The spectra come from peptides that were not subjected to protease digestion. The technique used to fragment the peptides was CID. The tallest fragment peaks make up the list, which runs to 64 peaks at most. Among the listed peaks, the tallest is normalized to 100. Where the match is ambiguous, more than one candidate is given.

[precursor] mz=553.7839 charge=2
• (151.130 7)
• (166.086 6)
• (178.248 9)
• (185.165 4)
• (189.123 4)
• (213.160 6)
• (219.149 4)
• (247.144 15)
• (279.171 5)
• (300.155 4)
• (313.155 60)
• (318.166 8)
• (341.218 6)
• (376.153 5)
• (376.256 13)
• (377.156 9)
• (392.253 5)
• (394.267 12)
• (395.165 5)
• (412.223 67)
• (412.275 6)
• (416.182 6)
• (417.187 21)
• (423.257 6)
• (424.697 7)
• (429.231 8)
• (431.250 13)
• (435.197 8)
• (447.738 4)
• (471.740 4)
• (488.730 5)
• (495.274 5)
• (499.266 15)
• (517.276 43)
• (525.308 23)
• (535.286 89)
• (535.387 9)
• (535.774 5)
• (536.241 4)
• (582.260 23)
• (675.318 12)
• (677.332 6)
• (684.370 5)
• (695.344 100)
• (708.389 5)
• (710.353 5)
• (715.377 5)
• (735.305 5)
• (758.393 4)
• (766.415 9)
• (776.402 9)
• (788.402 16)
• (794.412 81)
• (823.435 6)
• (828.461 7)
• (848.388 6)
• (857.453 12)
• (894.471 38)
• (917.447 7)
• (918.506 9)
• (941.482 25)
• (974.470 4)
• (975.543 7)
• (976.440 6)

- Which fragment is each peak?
  166.086 (y1), 313.155 (y2), 412.223 (y3), 525.308 (y4), 582.260 (b5), 695.344 (b6), 794.412 (b7), 941.482 (b8), 677.332 (b6-H2O), 776.402 (b7-H2O), 766.415 (a7), 185.165 (int. LV-CO), 213.160 (int. LV), 219.149 (int. VF-CO), 247.144 (int. VF)

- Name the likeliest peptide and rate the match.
  VYSTMLVFF - 0.85; M[+15.9949]IFSSLVFF - 0.10